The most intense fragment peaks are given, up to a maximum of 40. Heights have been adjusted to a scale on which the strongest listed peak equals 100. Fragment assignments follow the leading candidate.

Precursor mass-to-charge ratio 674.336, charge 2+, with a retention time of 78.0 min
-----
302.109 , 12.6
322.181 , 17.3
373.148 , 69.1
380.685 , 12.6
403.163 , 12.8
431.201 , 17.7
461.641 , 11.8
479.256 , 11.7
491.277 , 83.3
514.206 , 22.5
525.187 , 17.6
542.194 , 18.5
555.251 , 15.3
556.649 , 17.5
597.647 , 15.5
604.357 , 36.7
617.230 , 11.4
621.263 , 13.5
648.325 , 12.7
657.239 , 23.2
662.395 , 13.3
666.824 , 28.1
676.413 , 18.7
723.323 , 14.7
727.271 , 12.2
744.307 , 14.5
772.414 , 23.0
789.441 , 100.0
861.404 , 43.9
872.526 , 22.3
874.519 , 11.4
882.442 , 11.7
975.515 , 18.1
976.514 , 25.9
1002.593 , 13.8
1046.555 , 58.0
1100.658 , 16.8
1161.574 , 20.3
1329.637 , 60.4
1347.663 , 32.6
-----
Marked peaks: 491.277 -> y5, 604.357 -> y6 +L, 789.441 -> y8 +NA, 975.515 -> y9 +W, 1046.555 -> y10 +A, 1161.574 -> y11 +D, 302.109 -> b2 +WD, 373.148 -> b3 +A, 744.307 -> b6 +WNA, 772.414 -> y8-NH3, 479.256 -> y9-H2O 2+, 727.271 -> b6-NH3, 1347.663 -> precursor
Proposed sequence: WDAWNALGSLSK (very strong)
Mods: none | Molecular formula: C62H90N16O18 | Calculated mass: 1346.6619 Da | Intensity explained: 49% | Bonds covered: 6 of 11 | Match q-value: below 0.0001 | From protein: Enoyl-CoA delta isomerase 2 (ECI2, A0AAA9TZC7) | Protein positions: 92-103 | Protein's organism: Bos taurus | Precursor neutral mass: 1346.657 Da

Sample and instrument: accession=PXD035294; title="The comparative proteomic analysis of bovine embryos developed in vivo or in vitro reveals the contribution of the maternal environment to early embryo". The sample analysed here came from Bos taurus. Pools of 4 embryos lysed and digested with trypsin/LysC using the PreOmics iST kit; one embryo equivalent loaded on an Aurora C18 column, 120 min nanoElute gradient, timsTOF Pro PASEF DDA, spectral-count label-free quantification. Digestion of the proteins employed trypsin. Source instrument: timsTOF.